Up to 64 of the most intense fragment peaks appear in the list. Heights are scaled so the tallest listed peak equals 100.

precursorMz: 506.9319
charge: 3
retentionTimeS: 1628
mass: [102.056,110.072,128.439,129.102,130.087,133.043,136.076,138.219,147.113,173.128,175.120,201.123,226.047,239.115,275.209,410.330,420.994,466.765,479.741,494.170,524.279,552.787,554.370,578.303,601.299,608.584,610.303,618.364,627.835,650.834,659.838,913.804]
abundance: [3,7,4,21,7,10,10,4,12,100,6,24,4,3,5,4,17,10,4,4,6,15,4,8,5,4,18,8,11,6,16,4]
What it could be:
* SLVDGN[+0.9840]GEKPVM[+15.9949]KK 98%
Intensity explained: 77%
Bonds covered: 8 of 13
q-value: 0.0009
Protein match: Lymphocyte-specific helicase (Hells, Q60848)
Ions assigned: 102.06 (imm. E); 129.10 (y1-H2O); 130.09 (y1-NH3); 147.11 (y1); 173.13 (a2); 201.12 (b2); 275.21 (y2); 466.77 (y8 2+); 524.28 (y9 2+); 552.79 (y10 2+); 554.37 (y5-CH4SO); 578.30 (y11-CH4SO 2+); 601.30 (y11-H2O 2+); 610.30 (y11 2+); 618.36 (y5); 627.84 (y12-CH4SO 2+); 650.83 (y12-H2O 2+); 659.84 (y12 2+)

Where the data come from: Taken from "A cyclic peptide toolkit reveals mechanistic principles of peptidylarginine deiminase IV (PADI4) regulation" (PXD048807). The material is from Mus musculus. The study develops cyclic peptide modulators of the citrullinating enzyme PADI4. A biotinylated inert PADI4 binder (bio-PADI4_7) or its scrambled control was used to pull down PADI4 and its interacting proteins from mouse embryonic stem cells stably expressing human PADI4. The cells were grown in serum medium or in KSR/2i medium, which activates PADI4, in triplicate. enzyme=trypsin. MS/MS on Q Exactive, fragmentation by HCD.